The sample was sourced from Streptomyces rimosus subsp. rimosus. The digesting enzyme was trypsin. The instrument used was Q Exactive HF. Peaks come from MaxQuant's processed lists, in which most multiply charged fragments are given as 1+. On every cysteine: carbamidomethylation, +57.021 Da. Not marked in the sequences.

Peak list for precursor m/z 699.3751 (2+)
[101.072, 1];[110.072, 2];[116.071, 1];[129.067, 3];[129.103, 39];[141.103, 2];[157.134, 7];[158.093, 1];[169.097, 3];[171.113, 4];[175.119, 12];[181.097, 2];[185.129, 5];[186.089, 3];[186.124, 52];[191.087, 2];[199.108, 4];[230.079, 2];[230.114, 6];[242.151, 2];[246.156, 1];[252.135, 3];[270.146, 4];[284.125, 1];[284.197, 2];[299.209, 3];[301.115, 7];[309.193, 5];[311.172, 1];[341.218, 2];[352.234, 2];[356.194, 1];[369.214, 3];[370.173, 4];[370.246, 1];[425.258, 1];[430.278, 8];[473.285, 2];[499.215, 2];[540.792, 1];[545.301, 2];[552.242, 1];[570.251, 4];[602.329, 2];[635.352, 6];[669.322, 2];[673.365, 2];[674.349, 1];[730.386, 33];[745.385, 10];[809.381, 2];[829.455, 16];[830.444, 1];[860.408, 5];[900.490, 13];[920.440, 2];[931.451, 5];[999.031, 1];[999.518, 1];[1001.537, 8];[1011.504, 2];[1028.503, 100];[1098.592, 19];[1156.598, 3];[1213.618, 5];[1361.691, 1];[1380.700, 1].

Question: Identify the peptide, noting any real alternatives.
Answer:
1. ALGKPADAEDAIAR 99%

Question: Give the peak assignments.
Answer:
- 1028.50: y10
- 175.12: y1
- 745.39: y7
- 430.28: y4
- 157.13: a2
- 635.35: b7-H2O
- 1213.62: y12
- 931.45: y9
- 860.41: y8
- 185.13: b2
- 1156.60: y11
- 299.21: internal-LGK
- 352.23: b4-H2O
- 545.30: y5
- 242.15: b3
- 284.13: internal-PAD
- 370.25: b4
- 158.09: y1-NH3
- 246.16: y2
- 674.35: y6

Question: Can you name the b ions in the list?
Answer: b2, b3 and b4.